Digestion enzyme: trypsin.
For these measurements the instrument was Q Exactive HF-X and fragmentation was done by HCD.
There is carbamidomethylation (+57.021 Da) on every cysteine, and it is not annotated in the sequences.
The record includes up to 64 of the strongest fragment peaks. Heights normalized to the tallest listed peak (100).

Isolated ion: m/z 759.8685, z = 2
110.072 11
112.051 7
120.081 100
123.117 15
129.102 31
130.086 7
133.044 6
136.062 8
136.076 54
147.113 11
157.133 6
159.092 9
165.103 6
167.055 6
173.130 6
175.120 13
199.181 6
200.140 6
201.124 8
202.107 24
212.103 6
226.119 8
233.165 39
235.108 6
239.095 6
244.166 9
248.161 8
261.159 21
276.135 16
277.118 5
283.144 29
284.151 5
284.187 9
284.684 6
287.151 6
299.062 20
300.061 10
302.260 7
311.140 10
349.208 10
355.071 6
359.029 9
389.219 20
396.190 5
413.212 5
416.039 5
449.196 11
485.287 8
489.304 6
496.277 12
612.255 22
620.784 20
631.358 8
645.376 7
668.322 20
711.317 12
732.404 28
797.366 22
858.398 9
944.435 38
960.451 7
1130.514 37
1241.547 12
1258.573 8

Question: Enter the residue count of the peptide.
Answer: Peptide length = 12 residues.

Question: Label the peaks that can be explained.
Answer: [(147.11, "y(1)+ +K"), (248.16, "y(2)+ +T"), (349.21, "y(3)+ +T"), (496.28, "y(4)+ +F"), (668.32, "y(6)+ +GD"), (797.37, "y(7)+ +E"), (944.44, "y(8)+ +F"), (1130.51, "y(9)+ +W"), (1258.57, "y(10)+ +Q"), (261.16, "b(2)+ +IF"), (389.22, "b(3)+ +Q"), (129.10, "y(1)-H2O+"), (130.09, "y(1)-NH3+"), (1241.55, "y(10)-NH3+"), (620.78, "y(10)-H2O++"), (233.17, "a(2)+"), (276.14, "int(FQ)"), (277.12, "int(FE)"), (120.08, "immonium F"), (159.09, "immonium W")]

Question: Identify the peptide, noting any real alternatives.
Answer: IFQWFEGDFTTK (99%)

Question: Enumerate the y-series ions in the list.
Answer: y1, y2, y3, y4, y6, y7, y8, y9 and y10.

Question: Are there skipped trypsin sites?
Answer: Missed cleavages: none.

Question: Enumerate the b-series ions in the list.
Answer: b2 and b3.